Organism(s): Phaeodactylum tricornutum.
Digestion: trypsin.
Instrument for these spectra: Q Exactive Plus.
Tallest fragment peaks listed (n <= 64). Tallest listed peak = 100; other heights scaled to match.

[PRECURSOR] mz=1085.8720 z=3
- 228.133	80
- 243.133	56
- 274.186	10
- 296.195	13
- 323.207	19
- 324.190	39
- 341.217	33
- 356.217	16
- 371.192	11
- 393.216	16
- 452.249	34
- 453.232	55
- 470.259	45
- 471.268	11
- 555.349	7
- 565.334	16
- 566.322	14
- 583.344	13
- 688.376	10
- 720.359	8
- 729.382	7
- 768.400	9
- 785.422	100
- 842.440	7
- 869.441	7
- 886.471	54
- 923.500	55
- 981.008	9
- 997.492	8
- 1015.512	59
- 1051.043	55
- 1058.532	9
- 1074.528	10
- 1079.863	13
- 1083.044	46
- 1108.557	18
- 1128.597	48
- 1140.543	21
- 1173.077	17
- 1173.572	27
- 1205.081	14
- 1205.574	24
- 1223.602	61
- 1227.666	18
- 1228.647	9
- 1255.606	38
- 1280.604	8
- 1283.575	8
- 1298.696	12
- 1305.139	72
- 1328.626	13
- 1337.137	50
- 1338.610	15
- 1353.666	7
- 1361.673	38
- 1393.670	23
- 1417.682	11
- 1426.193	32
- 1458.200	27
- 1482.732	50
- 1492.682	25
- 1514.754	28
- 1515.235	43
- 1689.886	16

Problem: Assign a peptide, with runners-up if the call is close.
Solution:
  QVIELYTEDGM[Oxidation]DRPFFAVIETPGSGNVVR (confidence 0.99)

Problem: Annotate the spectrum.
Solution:
228.133 b2
243.133 internal IE
274.186 y2
323.207 b3-H2O
324.190 b3-NH3
341.217 b3
356.217 internal IEL
393.216 y8 2+
452.249 b4-H2O
453.232 b4-NH3
470.259 b4
555.349 a5
565.334 b5-H2O
566.322 b5-NH3
583.344 b5
688.376 y7
729.382 b6-NH3
768.400 y8-NH3
785.422 y8
869.441 y9-NH3
886.471 y9
923.500 y17 2+
981.008 y18 2+
997.492 y10-H2O
1015.512 y10
1051.043 y20-CH4SO 2+
1074.528 y20-NH3 2+
1079.863 parent-H2O 3+
1083.044 y20 2+
1108.557 y21-CH4SO 2+
1128.597 y11
1140.543 y21 2+
1173.077 y22-CH4SO 2+
1173.572 y22-CH4SO 2+ isotope
1205.081 y22 2+
1205.574 y22 2+ isotope
1223.602 y23-CH4SO 2+
1227.666 y12
1255.606 y23 2+
1298.696 y13
1305.139 y24-CH4SO 2+
1328.626 y24-NH3 2+
1337.137 y24 2+
1361.673 y25-CH4SO 2+
1393.670 y25 2+
1426.193 y26-CH4SO 2+
1458.200 y26 2+
1482.732 y27-CH4SO 2+
1514.754 y27 2+
1689.886 y16

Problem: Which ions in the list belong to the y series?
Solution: y2, y7, y8, y9, y10, y11, y12, y13, y16, y17, y18, y20, y21, y22, y23, y24, y25, y26 and y27.

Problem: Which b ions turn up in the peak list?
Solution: b2, b3, b4 and b5.

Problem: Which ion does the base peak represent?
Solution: m/z 785.422 corresponds to y8, i.e. the last 8 residues (PGSGNVVR), charge 1+.

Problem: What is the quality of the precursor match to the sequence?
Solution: The expected m/z is 1085.8712, making the error +0.7 ppm.